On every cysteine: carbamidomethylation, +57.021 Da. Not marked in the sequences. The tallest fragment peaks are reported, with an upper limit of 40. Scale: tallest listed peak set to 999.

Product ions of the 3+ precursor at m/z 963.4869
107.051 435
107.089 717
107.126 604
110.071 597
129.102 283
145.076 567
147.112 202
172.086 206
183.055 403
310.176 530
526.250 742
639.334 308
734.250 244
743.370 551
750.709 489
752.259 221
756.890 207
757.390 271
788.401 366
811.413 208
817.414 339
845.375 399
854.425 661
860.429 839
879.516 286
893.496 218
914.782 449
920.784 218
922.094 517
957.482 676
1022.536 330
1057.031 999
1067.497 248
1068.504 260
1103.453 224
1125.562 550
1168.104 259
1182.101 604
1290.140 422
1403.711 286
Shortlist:
1) IMAEREDEELLRPVTTTQHLSEYK, 0.90
Mods: none
Calculated monoisotopic mass: 2887.4386 Da
Precursor mass error: +0.1 ppm
Matched intensity: 45%
Cleavages seen: 8 of 23
Protein match: Titin (TTN, Q8WZ42)
Identified fragments: 110.071: immonium H, 129.102: y1-H2O, 147.112: y1, 310.176: y2, 526.250: y4, 639.334: y5, 743.370: b12++, 845.375: b7, 893.496: y15++, 957.482: p-H2O+++, 1022.536: y17++, 1057.031: b18++, 1125.562: b19++, 1182.101: b20++, 1290.140: b22++, 1403.711: y12

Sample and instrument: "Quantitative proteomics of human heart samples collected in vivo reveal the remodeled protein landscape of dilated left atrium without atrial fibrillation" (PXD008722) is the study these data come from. Source species: Homo sapiens. Sample conditions: material: right atrium biopsy; clinical group: mitral valve regurgitation; fraction: 11. Peptides were generated by digestion with trypsin. Fragmentation: HCD; instrument: Q Exactive.